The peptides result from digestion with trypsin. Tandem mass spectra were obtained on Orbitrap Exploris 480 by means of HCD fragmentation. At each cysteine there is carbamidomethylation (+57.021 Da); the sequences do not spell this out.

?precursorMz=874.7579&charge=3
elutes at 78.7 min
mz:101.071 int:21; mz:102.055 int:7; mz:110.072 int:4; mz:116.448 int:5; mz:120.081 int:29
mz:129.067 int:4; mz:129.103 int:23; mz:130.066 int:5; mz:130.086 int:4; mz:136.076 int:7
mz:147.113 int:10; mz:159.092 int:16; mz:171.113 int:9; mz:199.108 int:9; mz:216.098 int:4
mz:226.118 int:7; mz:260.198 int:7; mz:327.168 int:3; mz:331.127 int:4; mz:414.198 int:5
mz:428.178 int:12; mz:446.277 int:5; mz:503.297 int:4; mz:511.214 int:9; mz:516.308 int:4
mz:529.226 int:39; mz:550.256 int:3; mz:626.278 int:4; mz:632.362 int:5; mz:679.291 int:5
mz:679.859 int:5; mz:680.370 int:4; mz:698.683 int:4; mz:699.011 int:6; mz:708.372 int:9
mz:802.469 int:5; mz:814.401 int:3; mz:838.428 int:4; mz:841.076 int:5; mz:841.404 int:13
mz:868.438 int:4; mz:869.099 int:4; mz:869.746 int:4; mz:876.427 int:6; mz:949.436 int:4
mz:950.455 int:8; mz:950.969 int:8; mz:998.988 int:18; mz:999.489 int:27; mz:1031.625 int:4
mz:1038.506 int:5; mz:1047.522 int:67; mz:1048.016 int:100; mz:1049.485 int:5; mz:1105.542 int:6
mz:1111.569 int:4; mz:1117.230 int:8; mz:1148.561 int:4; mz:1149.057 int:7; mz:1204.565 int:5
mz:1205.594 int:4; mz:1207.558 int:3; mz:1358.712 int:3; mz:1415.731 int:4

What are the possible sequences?
1. TPQSDPPPEEEGPDDTKGIWWLK (90%)

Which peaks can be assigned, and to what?
- 147.113: y1
- 260.198: y2
- 446.277: y3
- 632.362: y4
- 802.469: y6
- 516.308: y8^2
- 1358.712: y11
- 679.859: y11^2
- 1415.731: y12
- 708.372: y12^2
- 950.455: y16^2
- 998.988: y17^2
- 1047.522: y18^2
- 1148.561: y20^2
- 199.108: b2
- 327.168: b3
- 414.198: b4
- 529.226: b5
- 626.278: b6
- 949.436: b9
- 129.103: y1-H2O
- 130.086: y1-NH3
- 1038.506: y18-H2O^2
- 511.214: b5-H2O
- 171.113: a2
- 216.098: int. QS
- 226.118: int. PQ
- 331.127: int. QSD
- 428.178: int. PQSD
- 550.256: int. PPPEE
- 679.291: int. PPPEEE
- 101.071: imm. Q
- 102.055: imm. E
- 159.092: imm. W
- 999.489: y17^2 iso1
- 1048.016: y18^2 iso1
- 1149.057: y20^2 iso1

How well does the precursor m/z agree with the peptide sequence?
Calc. m/z 874.7501, error +8.9 ppm.

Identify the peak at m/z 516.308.
m/z 516.308, ion y8^2, the last 8 residues (TKGIWWLK), charge 2+.

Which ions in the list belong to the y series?
y1, y2, y3, y4, y6, y8, y11, y12, y16, y17, y18 and y20.

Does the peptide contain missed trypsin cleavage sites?
The peptide has 1, after K17.